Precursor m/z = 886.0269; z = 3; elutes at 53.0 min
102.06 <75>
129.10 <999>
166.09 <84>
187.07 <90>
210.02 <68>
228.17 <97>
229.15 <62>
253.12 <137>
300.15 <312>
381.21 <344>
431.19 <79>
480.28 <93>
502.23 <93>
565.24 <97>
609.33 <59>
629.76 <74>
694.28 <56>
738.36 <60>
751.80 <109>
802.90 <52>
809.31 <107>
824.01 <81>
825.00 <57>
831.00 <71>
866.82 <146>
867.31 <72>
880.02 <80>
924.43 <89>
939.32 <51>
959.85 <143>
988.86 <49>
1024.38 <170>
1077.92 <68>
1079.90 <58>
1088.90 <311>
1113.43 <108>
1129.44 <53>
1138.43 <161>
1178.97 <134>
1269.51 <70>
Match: ADIMAKSC(+57.02)HDEEDDDGEEEVKSF
Confidence: almost certain
Modifications: carbamidomethylation on C8
Formula: C107H162N28O47S2
Theoretical neutral mass: 2655.0589 Da
Error: +0.0 ppm
Intensity explained: 70%
Bonds covered: 16 of 22
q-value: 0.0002
Protein match: Ryanodine receptor 2 (RYR2, Q92736)
Location: 3692-3714
Taxon: Homo sapiens
Neutral mass: 2655.059 Da
Peak identities: 102.06 immonium E | 166.09 y1 | 187.07 b2 | 228.17 internal VK | 253.12 y2 | 300.15 b3 | 381.21 y3 | 431.19 b4 | 480.28 y4 | 502.23 b5 | 565.24 b10^2+ | 609.33 y5 | 629.76 b11^2+ | 694.28 b12^2+ | 738.36 y6 | 751.80 b13^2+ | 809.31 b14^2+ | 824.01 y21^3+ | 866.82 b15^2+ | 880.02 prec-H2O^3+ | 924.43 y8 | 959.85 b17^2+ | 1024.38 b18^2+ | 1077.92 y18^2+ | 1079.90 b19-H2O^2+ | 1088.90 b19^2+ | 1113.43 y19^2+ | 1138.43 b20^2+ | 1178.97 y20^2+ | 1269.51 y11

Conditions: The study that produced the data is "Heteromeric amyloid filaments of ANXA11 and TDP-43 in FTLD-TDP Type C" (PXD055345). The sample is from Homo sapiens. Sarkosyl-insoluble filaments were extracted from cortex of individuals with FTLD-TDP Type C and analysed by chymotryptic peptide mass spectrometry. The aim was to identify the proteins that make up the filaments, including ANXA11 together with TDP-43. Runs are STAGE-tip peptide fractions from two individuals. Recorded for this sample: material: prefrontal cortex, sarkosyl-insoluble filament extract; clinical group: FTLD-TDP type C; extract: sarkosyl-insoluble, chymotrypsin digest; fraction: 1. Proteolytic enzyme: chymotrypsin. Mass spectrometer Q Exactive Plus, fragmentation HCD.